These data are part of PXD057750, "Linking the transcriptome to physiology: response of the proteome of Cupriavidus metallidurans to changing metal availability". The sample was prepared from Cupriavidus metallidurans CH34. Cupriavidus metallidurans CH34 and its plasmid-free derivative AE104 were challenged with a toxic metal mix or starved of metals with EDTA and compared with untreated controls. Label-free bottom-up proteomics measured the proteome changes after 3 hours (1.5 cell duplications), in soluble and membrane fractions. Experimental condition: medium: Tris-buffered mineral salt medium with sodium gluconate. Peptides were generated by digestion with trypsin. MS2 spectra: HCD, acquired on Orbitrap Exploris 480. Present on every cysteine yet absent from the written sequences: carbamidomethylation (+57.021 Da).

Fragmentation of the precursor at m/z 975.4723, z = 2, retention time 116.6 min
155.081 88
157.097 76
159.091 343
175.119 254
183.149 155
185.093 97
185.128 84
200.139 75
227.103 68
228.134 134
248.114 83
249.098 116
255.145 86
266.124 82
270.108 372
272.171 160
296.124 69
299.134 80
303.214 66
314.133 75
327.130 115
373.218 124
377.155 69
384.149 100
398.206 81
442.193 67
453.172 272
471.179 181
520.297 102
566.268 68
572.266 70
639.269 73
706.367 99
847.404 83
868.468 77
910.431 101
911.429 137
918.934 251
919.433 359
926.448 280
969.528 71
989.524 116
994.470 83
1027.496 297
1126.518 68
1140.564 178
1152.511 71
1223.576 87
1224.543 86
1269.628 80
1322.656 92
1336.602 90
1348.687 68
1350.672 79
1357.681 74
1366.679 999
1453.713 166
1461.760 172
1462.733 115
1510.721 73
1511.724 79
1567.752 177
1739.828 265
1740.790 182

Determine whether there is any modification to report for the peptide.
The answer is no.

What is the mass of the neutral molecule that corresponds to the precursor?
Result 1948.930 Da; calc: (m/z − 1.00728) × 2.

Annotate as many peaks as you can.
[(175.119, "y1"), (272.171, "y2"), (373.218, "y3"), (706.367, "y5"), (926.448, "y7"), (1027.496, "y8"), (1269.628, "y10"), (1366.679, "y11"), (1453.713, "y12"), (1510.721, "y13"), (1567.752, "y14"), (918.934, "y17^2+"), (255.145, "y2-NH3"), (1348.687, "y11-H2O"), (910.431, "y17-NH3^2+"), (183.149, "a2"), (155.081, "PG internal"), (157.097, "SP-CO internal"), (185.093, "SP internal"), (227.103, "PE internal"), (270.108, "PGD internal"), (296.124, "SPE-H2O internal"), (299.134, "GGSP internal"), (314.133, "SPE internal"), (327.130, "PGDG internal"), (384.149, "PGDGG internal"), (159.091, "imm. W"), (919.433, "y17^2+ isotope"), (1511.724, "y13 isotope")]

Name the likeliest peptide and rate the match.
1. IPGDGGSPELTGYWFTPR | confident, 99%